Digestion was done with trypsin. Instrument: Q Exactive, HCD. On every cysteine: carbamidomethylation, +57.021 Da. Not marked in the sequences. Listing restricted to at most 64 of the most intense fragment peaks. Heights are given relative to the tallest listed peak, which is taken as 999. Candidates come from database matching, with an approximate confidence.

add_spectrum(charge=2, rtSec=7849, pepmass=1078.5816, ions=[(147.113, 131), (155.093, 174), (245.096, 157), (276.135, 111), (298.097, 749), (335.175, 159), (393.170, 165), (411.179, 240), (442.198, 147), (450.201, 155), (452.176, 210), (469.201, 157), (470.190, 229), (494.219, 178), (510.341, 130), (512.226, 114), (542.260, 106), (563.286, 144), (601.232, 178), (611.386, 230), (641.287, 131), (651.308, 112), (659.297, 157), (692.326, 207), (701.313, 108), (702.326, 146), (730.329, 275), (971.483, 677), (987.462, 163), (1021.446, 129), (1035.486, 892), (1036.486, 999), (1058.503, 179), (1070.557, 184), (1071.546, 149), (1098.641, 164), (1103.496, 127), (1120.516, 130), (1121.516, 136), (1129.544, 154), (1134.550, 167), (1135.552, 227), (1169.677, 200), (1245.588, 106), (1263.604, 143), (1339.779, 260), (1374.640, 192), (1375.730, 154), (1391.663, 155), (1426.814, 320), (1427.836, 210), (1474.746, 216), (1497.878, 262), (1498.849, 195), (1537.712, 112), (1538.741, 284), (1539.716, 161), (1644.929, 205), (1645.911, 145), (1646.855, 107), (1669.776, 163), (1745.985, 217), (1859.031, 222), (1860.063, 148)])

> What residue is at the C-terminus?
Lysine (K)

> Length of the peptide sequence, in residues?
20 residues.

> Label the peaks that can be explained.
147.11 (y1), 510.34 (y4), 611.39 (y5), 1098.64 (y10), 1169.68 (y11), 1339.78 (y13), 1426.81 (y14), 1497.88 (y15), 1644.93 (y16), 1745.99 (y17), 1859.03 (y18), 298.10 (b2), 411.18 (b3), 512.23 (b4), 659.30 (b5), 730.33 (b6), 987.46 (b9), 1058.50 (b10), 1129.54 (b11), 393.17 (b3-18), 494.22 (b4-18), 641.29 (b5-18)

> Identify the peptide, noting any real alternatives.
HCLTFASGLAATTTITHLLK (prob. 0.99)

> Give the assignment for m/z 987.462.
mz=987.462; ion=b9; description=the first 9 residues (HCLTFASGL), charge 1+

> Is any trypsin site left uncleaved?
No missed sites.